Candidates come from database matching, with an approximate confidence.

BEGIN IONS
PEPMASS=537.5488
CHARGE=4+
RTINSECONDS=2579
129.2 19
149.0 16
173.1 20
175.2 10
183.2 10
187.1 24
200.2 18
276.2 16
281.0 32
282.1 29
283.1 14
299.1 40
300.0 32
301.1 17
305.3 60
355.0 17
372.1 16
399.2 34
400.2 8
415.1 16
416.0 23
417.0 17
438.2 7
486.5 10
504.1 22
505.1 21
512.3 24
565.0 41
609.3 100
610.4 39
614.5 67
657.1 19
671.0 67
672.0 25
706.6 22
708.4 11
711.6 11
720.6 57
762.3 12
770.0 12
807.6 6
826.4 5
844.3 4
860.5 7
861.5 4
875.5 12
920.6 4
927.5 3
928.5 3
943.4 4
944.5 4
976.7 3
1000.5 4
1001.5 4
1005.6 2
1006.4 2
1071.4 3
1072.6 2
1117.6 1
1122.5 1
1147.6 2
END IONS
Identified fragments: y1 175.2; y3^2 200.2; y5^2 305.3; y6^2 355.0; y3 399.2; y3+i 400.2; y4 512.3; b11^2 565.0; y5 609.3; y5+i 610.4; b12^2 614.5; b13^2 671.0; y6 708.4; b14-H2O^2 711.6; b14^2 720.6; b15^2 770.0; y7 807.6; y15^2 826.4; b17^2 875.5; y8 920.6; b18^2 943.4; b10 1000.5; y10 1147.6
Hits: {"(-17.03)-QLGSKDGPPHQVLVVPLHSR": "99%"}
Mods: cyclisation to pyroglutamate on the N-terminus; Calculated mass: 2146.1647 Da; Mass error: +0.6 ppm; Backbone bonds with an ion: 11 of 19; Protein: Pre-rRNA-processing protein TSR1 homolog (Tsr1, Q5SWD9); Species: Mus musculus; Measured neutral mass: 2146.166 Da; Residues the ladder does not order: Q1-K5, D6-H10

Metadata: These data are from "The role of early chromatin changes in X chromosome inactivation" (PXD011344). The sample under study is from Mus musculus. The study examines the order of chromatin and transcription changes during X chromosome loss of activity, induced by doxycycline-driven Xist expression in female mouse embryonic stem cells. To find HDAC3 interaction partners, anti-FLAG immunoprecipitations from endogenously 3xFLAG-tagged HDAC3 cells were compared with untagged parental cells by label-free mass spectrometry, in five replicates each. Sample conditions: strain: TX1072 female embryonic stem cell line or derived clone; material: embryonic stem cell nuclear extract; extract: anti-FLAG immunoprecipitation, on-bead digest. Digestion protease: trypsin. Fragmentation: HCD; instrument: Orbitrap Fusion. Fragments were measured at unit resolution, so match them within 0.5 m/z.